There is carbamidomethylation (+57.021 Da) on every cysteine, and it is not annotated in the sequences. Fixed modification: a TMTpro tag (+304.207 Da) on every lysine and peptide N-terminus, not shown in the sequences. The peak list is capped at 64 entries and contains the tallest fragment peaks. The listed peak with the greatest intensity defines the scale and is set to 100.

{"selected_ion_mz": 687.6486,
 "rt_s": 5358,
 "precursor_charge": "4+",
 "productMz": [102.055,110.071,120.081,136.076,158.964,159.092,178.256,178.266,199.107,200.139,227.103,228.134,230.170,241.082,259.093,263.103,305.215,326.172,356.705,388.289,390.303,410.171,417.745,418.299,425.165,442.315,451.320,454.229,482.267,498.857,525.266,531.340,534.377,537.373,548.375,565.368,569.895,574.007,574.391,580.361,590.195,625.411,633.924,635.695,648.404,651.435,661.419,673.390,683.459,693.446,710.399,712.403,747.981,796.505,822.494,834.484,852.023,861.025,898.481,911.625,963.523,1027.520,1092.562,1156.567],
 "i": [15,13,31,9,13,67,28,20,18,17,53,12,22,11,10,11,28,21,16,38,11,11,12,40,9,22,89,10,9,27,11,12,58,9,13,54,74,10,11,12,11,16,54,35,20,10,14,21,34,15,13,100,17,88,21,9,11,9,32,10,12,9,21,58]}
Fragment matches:
102.055 → E immonium
120.081 → F immonium
159.092 → W immonium
199.107 → internal-EP-CO
200.139 → internal-VQ-CO
227.103 → internal-EP
228.134 → internal-VQ
241.082 → internal-EE-H2O
259.093 → internal-EE
305.215 → tag ion
326.172 → internal-PEV
390.303 → a1
418.299 → b1
442.315 → y2²⁺
451.320 → y1
454.229 → internal-PEVQ
498.857 → y3²⁺
525.266 → internal-PEVQA
531.340 → y9³⁺
534.377 → y4²⁺
537.373 → a2
565.368 → b2
569.895 → y5²⁺
625.411 → y6-NH3²⁺
633.924 → y6²⁺
648.404 → b3-CH4SO
683.459 → y7²⁺
712.403 → b3
747.981 → y8²⁺
796.505 → y9²⁺
834.484 → b4-CH4SO
852.023 → y10-H2O²⁺
861.025 → y10²⁺
898.481 → b4
963.523 → b5-CH4SO
1027.520 → b5
1156.567 → b6
Ranking:
- LFM[+15.9949]WEEPEVQAALKK [secure, 99%]
Modified residues: oxidation on M3
Chemical formula: C109[13C]21H206N22[15N]6O33S
Monoisotopic mass: 2746.5549 Da
Precursor error: +3.8 ppm
Observed mass: 2746.565 Da
Order taken from the database: none

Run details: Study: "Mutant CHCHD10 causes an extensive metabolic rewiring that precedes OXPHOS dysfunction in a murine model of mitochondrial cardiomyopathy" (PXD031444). Sample: Mus musculus. The digesting enzyme was trypsin. Precursors were fragmented using HCD; instrument: Orbitrap Fusion Lumos.